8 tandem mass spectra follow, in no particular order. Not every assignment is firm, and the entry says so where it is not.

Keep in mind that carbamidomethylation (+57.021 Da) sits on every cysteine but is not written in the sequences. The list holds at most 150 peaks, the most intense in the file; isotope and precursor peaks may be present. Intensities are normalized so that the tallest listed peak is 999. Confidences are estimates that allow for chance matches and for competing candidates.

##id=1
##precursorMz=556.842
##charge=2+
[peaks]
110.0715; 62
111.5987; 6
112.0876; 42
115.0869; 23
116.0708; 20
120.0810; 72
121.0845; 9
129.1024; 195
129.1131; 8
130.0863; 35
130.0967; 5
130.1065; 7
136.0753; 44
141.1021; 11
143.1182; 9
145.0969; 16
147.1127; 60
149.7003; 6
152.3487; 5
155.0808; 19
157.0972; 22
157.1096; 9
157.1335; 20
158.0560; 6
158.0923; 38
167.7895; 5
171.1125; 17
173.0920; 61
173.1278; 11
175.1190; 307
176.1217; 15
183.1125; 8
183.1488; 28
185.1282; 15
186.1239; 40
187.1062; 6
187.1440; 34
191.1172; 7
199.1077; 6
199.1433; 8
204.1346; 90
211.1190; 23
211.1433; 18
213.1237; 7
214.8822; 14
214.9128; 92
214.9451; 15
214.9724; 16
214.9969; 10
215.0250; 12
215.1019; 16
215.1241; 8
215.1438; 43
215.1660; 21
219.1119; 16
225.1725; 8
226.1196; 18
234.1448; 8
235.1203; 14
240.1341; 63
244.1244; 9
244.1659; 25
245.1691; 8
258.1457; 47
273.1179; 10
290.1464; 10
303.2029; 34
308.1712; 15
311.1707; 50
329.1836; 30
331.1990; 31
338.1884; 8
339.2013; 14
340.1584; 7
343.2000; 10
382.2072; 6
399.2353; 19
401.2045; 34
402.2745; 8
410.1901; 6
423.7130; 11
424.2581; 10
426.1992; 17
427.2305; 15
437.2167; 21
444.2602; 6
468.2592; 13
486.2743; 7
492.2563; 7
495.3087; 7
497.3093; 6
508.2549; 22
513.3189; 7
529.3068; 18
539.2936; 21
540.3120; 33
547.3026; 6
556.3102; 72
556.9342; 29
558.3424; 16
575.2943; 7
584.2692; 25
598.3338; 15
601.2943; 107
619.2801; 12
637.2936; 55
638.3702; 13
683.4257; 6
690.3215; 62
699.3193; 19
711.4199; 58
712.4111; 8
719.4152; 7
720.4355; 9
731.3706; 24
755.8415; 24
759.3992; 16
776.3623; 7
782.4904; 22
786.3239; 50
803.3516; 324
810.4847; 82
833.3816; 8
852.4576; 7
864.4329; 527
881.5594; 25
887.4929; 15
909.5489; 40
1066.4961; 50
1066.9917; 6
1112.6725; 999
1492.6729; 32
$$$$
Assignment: LREAGAIVVGK, 90%
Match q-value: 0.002
Protein's organism: Brachypodium distachyon
Precursor neutral mass: 1111.669 Da
Order taken from the database: L1-E3, A4-A6
Fragment annotation: imm(R-NH3) at 112.09; y1-H2O at 129.10; imm(R) at 129.11; y1-NH3 at 130.09; y1 at 147.11; y2-H2O at 186.12; y2-NH3 at 187.11; y2 at 204.13; y3 at 303.20; b3-NH3 at 382.21; b3 at 399.24; y4 at 402.27; b6 at 598.33; a7 at 683.43; b7 at 711.42; a8 at 782.49; b8 at 810.48; a9 at 881.56; b9 at 909.55; parent at 1112.67

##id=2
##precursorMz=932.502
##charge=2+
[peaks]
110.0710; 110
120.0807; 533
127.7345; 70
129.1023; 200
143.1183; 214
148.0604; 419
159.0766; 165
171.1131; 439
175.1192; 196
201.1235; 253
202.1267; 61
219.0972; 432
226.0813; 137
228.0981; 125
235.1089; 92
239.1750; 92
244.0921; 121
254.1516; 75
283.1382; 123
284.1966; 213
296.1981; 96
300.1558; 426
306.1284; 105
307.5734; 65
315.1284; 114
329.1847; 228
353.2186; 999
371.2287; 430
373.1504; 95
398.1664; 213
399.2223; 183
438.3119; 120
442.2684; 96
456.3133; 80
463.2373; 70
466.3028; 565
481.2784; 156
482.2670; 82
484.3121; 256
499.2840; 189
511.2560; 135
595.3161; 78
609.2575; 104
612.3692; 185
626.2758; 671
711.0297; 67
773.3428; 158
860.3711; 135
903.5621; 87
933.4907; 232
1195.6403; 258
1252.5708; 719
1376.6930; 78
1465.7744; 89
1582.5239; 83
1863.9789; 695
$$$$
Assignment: DALVNVGPLKDFSYGLR, 60%
Precursor neutral mass: 1862.989 Da
Fragment annotation: imm(F) at 120.08; a2 at 159.08; y1 at 175.12; b3 at 300.16; a4 at 371.23; b4 at 399.22; y5 at 595.32; y10 at 1195.64; y13 at 1465.77; parent at 1863.98

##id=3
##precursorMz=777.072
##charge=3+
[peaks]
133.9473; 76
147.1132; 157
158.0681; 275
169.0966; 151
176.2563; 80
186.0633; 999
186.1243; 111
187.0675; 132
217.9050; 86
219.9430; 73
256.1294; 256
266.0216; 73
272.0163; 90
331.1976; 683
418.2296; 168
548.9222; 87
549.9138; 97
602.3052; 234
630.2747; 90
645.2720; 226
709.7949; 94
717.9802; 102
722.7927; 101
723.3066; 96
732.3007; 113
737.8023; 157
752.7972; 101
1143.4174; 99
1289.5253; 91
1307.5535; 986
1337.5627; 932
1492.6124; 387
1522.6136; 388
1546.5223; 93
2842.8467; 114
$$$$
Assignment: unknown
Precursor neutral mass: 2328.194 Da

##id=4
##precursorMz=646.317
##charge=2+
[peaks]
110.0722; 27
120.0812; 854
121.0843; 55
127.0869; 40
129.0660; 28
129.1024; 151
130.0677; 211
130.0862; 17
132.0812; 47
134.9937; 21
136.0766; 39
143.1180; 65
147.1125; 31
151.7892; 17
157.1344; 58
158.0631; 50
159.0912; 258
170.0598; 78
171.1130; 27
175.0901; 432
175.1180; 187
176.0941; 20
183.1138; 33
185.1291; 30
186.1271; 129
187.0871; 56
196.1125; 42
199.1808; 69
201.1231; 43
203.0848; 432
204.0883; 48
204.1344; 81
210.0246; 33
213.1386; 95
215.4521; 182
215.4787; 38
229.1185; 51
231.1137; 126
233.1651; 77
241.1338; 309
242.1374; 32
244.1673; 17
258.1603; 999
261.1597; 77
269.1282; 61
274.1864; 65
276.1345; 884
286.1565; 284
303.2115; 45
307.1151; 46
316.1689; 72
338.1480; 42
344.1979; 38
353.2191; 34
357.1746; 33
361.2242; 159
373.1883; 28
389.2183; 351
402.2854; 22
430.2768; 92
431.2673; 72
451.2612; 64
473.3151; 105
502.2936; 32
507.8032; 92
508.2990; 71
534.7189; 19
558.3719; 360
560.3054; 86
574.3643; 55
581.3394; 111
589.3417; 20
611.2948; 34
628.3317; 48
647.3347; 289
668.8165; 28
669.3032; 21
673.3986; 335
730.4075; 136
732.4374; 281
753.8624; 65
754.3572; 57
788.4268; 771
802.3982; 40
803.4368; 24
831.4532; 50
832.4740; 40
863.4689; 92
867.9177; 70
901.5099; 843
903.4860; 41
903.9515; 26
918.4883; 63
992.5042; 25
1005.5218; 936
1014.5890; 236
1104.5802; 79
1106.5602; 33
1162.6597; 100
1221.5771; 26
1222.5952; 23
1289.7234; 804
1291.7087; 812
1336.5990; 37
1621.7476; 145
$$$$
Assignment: unknown
Precursor neutral mass: 1290.619 Da

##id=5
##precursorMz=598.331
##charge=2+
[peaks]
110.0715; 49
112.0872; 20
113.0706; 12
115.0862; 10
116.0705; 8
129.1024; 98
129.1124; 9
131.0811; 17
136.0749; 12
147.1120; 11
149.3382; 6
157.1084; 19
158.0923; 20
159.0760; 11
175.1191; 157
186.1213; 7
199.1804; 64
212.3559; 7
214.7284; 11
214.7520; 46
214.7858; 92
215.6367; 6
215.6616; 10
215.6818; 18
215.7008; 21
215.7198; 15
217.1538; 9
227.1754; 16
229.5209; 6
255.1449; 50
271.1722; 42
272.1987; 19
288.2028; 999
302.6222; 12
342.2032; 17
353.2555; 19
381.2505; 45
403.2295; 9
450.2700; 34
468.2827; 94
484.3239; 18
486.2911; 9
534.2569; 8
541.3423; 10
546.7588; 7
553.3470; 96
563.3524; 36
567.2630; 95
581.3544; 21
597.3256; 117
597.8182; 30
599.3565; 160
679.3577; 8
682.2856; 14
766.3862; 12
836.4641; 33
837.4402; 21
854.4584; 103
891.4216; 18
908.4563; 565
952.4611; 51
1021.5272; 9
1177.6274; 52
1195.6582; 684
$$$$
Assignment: LLDASHRDLR, 65%
Precursor neutral mass: 1194.647 Da
Fragment annotation: imm(H) at 110.07; imm(R-NH3) at 112.09; imm(R) at 129.11; int. AS-CO at 131.08; y1-H2O at 157.11; y1-NH3 at 158.09; int. AS at 159.08; y1 at 175.12; a2 at 199.18; b2 at 227.18; y2 at 288.20; b3 at 342.20; y3 at 403.23; y5-NH3 at 679.36; y7-NH3 at 837.44; y7 at 854.46; b8 at 908.46; y8-NH3 at 952.46; parent at 1195.66

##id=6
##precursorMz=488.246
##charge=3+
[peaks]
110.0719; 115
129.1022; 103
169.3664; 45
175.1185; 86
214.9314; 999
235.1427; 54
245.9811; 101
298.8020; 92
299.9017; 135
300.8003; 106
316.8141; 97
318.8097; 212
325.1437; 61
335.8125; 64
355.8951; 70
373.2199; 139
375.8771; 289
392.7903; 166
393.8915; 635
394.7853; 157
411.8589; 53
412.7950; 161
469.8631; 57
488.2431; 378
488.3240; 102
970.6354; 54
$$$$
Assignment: KKNATTTDAENNR, 60%
Precursor neutral mass: 1461.716 Da
Fragment annotation: b2^2 at 129.10; y1 at 175.12; b7^2 at 373.22; parent^3 at 488.24

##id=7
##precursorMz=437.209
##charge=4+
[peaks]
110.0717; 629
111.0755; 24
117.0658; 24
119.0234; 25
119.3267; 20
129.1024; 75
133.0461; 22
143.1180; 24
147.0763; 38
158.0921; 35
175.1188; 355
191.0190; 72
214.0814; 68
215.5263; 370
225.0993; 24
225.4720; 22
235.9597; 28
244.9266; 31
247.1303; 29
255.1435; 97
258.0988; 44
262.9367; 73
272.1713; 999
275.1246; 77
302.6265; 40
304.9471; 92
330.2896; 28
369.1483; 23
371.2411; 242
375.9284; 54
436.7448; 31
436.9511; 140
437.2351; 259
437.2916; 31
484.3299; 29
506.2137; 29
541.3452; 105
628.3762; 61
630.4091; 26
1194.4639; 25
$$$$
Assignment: none found
Precursor neutral mass: 1744.807 Da

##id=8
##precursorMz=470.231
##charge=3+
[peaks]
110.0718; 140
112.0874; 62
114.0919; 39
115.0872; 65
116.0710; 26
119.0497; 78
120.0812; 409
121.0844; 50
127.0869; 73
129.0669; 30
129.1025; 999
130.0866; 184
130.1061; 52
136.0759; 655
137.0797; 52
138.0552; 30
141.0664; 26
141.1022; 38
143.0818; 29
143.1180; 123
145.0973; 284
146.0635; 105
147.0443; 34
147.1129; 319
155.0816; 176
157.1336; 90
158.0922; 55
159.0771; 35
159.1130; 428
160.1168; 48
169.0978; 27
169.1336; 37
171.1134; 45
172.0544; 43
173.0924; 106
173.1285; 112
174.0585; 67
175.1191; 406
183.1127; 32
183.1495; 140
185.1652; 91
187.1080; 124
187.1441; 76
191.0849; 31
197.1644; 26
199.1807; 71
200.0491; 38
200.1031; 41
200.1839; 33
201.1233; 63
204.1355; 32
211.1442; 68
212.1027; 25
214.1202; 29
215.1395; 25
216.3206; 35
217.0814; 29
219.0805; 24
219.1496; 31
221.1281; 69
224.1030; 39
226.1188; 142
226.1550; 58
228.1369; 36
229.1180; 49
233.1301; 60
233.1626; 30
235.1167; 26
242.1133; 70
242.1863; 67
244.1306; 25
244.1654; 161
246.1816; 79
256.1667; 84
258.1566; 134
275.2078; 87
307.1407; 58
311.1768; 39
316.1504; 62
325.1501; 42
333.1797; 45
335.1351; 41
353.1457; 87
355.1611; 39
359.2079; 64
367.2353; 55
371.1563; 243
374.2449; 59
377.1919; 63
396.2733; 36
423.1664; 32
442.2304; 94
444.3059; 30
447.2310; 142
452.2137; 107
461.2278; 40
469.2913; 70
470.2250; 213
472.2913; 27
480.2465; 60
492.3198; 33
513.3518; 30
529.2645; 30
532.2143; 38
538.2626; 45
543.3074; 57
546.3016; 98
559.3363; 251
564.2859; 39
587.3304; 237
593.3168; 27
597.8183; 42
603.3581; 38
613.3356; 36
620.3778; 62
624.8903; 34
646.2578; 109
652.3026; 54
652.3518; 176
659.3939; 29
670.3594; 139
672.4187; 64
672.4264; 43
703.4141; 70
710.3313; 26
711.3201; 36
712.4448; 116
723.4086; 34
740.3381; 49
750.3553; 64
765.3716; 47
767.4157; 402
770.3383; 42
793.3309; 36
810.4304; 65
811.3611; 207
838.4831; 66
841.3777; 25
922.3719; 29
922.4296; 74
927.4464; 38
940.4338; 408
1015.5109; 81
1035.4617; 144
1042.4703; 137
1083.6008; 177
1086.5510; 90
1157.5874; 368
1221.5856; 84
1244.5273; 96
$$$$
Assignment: no reliable match
Precursor neutral mass: 1407.671 Da

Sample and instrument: organism=Brachypodium distachyon. Co-IP eluates run briefly on 12.5% SDS-PAGE, excised as single band, reduced, alkylated, in-gel trypsin digested; nanoLC on C18 PepMap 25 cm, 30 min gradient; Q Exactive HF-X top-15 DDA with HCD. The proteins underwent trypsin digestion. The software merged each recognised isotope cluster into one peak at charge 1.